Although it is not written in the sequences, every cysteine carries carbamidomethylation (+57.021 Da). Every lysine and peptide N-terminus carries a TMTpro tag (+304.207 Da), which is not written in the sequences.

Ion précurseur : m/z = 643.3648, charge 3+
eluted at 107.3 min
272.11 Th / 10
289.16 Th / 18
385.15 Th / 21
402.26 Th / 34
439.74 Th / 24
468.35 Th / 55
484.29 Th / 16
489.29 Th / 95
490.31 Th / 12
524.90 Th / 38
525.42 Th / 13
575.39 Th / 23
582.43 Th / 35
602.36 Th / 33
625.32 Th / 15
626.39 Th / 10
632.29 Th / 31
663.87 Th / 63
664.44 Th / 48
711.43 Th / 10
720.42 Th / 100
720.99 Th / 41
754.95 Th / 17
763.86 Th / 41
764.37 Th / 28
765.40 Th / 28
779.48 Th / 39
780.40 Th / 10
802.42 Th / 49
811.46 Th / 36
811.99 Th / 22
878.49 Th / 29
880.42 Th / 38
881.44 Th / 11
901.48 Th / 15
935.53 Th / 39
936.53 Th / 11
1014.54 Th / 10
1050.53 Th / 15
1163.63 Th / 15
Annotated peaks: 272.11 is y2-NH3; 289.16 is y2; 385.15 is y3-NH3; 402.26 is y3; 439.74 is b5++; 489.29 is y4; 490.31 is y4 iso1; 524.90 is b7++; 575.39 is y10++; 582.43 is b8++; 602.36 is y5; 663.87 is b9++; 664.44 is b3; 711.43 is b10-H2O++; 720.42 is b10++; 754.95 is b11-H2O++; 763.86 is b11++; 765.40 is y6; 779.48 is b4; 780.40 is b4 iso1; 811.46 is b12-H2O++; 878.49 is b5; 880.42 is y7; 881.44 is y7 iso1; 935.53 is b6; 936.53 is b6 iso1; 1050.53 is y9; 1163.63 is b8
Proposed peptide: FLVDVGLDYLSLNR, high
PTMs: only the fixed ones | Formula: C83[13C]7H143N19[15N]2O25 | Calculated mass: 1927.0740 Da | Mass error: -0.7 ppm | Explained intensity: 74% | Bonds covered: 10 of 13 | Precursor neutral mass: 1927.073 Da | Stretches of unproven order: F1-V3, N13-R14

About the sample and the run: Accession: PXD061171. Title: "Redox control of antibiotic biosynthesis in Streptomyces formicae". The sample under study is from Streptomyces formicae. Experimental condition: material: whole-cell biomass; medium: SFM agar; time: 5 days growth. The proteins were cleaved with trypsin. The mass spectrometer used was Orbitrap Eclipse, with CID as the fragmentation method. Expect fragment mass errors of up to 0.5 m/z.